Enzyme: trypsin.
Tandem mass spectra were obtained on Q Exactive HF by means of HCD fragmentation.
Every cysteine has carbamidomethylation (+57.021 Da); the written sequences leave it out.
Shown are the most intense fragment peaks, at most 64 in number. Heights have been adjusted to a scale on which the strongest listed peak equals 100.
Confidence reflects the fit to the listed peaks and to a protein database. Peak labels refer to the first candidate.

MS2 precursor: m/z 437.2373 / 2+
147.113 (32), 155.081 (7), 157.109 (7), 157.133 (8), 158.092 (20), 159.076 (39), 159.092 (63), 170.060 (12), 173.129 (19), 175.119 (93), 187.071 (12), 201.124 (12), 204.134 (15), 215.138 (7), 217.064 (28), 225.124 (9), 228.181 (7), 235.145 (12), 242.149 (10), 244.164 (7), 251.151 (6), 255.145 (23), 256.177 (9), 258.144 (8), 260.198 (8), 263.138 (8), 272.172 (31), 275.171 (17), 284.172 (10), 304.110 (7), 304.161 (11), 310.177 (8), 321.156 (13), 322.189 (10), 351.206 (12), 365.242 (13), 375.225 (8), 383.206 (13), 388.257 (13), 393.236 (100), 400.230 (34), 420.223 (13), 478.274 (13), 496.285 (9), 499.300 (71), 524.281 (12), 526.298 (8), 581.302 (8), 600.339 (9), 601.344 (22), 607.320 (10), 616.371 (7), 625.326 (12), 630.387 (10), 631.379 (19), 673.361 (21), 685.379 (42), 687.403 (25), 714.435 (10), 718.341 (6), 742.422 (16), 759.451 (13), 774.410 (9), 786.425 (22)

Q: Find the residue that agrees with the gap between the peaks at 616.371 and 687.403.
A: A gap of 71.032 fits alanine (A), residue mass 71.037.

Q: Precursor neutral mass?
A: The m/z less the proton mass (1.00728), all multiplied by 2, is 872.460 Da.

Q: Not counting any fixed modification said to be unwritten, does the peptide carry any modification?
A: Nope.

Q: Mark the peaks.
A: y1 147.113 | a2 159.076 | b2 187.071 | y2-NH3 201.124 | y5++ 244.164 | y3-NH3 258.144 | y3 275.171 | y4 388.257 | b6-H2O 581.302 | y6 616.371 | y7 687.403

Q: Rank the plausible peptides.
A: DAAEVLGAK
ID confidence: secure

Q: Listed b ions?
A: b2.